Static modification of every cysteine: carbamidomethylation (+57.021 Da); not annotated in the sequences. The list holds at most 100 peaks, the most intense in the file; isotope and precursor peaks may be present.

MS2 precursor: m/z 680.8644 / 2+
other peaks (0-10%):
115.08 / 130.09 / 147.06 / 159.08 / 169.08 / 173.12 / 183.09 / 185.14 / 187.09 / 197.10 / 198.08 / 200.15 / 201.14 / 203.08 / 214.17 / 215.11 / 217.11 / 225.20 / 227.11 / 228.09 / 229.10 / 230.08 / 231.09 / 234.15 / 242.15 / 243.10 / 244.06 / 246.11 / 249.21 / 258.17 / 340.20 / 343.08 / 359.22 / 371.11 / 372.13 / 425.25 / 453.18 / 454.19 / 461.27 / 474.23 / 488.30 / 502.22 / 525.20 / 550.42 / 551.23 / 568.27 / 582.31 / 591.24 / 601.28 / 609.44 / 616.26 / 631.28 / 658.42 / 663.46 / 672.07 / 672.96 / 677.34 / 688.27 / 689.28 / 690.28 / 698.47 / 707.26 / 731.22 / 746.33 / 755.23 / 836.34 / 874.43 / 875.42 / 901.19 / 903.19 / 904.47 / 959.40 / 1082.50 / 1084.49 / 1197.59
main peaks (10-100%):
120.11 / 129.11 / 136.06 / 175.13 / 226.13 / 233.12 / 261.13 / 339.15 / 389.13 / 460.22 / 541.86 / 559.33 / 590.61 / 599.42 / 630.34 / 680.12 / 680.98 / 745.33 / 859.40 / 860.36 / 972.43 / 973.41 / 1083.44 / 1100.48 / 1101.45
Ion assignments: 175.13 (y1); 229.10 (y2-NH3); 233.12 (a2); 243.10 (b2-H2O); 246.11 (y2); 261.13 (b2); 359.22 (y3); 371.11 (b3-H2O); 389.13 (b3); 460.22 (y4); 461.27 (y4 iso1); 474.23 (a4); 502.22 (b4); 541.86 (y10-H2O++); 559.33 (y5); 599.42 (y11++); 616.26 (b5); 630.34 (y6); 631.28 (y6 iso1); 731.22 (b6); 745.33 (y7); 746.33 (y7 iso1); 859.40 (y8); 860.36 (y8 iso1); 972.43 (y9); 973.41 (y9 iso1); 1082.50 (y10-H2O); 1083.44 (y10-NH3); 1084.49 (y10-NH3 iso1); 1100.48 (y10); 1101.45 (y10 iso1); 1197.59 (y11)
Match: YPQLNDAVTLAR - high, 99%
Molecular formula: C60H97N17O19 | Explained intensity: 52% | Bonds covered: 11 of 11 | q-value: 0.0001 | Species: Drosophila melanogaster | Residues the ladder does not order: none

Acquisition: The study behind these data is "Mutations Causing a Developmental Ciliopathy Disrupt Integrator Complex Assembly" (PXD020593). Organisms in this study: Drosophila melanogaster and Homo sapiens. Sample conditions: strain: S2. Enzyme: trypsin. Data acquired on Orbitrap Fusion. Low-resolution MS/MS; allow 0.5 m/z on fragment masses.